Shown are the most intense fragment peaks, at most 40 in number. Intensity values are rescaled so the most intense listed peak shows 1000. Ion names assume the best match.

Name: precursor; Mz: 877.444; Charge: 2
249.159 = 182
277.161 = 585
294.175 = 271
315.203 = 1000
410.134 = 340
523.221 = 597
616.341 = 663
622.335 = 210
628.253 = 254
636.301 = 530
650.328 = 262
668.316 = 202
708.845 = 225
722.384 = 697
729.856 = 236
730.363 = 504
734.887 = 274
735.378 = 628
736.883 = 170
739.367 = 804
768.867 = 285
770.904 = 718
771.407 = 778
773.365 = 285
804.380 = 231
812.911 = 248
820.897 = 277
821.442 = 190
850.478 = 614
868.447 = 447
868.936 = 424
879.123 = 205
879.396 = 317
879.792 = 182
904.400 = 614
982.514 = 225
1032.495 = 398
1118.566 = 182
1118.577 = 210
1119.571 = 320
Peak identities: {"315.203": "y3+ +PAK", "722.384": "y6+ +PYF", "850.478": "y7+ +K", "1118.577": "y9+ +HM", "616.341": "y10++ +I", "739.367": "y12++ +MD", "820.897": "y13++ +Y", "523.221": "b4+", "636.301": "b5+ +I", "773.365": "b6+ +H", "904.400": "b7+ +M", "1032.495": "b8+ +K", "768.867": "b12++", "804.380": "b13++ +A", "730.363": "y12-H2O++", "249.159": "a2+", "868.447": "precursor-H2O++", "868.936": "precursor-NH3++", "410.134": "YMD internal"}
Assignment: IYMDIHMKPYFPAK (99%)
Calculated mass: 1752.8732 Da | Matched intensity: 58% | Measured neutral mass: 1752.873 Da

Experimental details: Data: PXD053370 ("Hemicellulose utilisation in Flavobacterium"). Sampled organism(s): Flavobacterium sp. F52. Sample conditions: strain: DSM2064 (UW101); material: whole cells; medium: minimal A medium with glucose. The proteins were cleaved with trypsin. Spectrometer: Orbitrap Fusion.